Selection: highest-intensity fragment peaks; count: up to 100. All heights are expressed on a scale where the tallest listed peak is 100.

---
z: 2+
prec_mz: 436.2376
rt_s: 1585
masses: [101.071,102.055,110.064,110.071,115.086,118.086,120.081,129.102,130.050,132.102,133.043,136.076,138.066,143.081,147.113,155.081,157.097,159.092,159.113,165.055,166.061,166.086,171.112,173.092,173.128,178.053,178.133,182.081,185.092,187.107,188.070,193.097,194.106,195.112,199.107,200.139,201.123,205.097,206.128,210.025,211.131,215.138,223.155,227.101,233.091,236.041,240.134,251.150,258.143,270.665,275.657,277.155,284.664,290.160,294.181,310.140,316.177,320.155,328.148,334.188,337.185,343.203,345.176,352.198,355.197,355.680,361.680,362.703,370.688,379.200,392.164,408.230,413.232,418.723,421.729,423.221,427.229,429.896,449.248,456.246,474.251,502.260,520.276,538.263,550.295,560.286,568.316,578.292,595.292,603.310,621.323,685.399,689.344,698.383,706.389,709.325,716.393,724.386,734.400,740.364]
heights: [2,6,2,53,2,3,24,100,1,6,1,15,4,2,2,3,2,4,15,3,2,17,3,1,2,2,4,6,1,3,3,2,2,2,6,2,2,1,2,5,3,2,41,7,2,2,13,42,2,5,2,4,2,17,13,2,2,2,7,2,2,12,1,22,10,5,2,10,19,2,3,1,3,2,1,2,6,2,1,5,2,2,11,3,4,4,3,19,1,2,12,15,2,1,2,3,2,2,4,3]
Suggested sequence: HITPEKF
P(correct): 0.99
Also possible: none found
Modifications: none; Molecular formula: C41H62N10O11; Bond coverage: 6 of 6; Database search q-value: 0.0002; Protein: Phosphatidylinositol-3-phosphatase SAC1 (SACM1L, Q9NTJ5); Position in protein: 12-18; Taxon: Homo sapiens; Observed mass: 870.461 Da; Order not shown by the fragments: none
Matched peaks:
- 102.055: immonium E
- 110.071: immonium H
- 120.081: immonium F
- 166.086: y1
- 171.112: int. TP-CO
- 199.107: int. TP
- 215.138: int. IT
- 223.155: a2
- 227.101: int. PE
- 240.134: int. EK-H2O
- 251.150: b2
- 258.143: int. EK
- 277.155: y2-NH3
- 294.181: y2
- 310.140: int. TPE-H2O
- 328.148: int. TPE
- 334.188: b3-H2O
- 337.185: int. PEK-H2O
- 352.198: b3
- 355.197: int. PEK
- 423.221: y3
- 427.229: precursor-H2O++
- 449.248: b4
- 456.246: int. TPEK
- 502.260: y4-H2O
- 520.276: y4
- 550.295: a5
- 560.286: b5-H2O
- 578.292: b5
- 603.310: y5-H2O
- 621.323: y5
- 706.389: b6
- 716.393: y6-H2O
- 734.400: y6

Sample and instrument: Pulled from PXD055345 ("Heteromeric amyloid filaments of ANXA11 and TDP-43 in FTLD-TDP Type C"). The sample was sourced from Homo sapiens. Experimental condition: material: prefrontal cortex, sarkosyl-insoluble filament extract; clinical group: FTLD-TDP type C; extract: sarkosyl-insoluble, chymotrypsin digest; fraction: 1. Cleavage enzyme: chymotrypsin. Fragment spectra were generated by HCD and measured on Q Exactive Plus.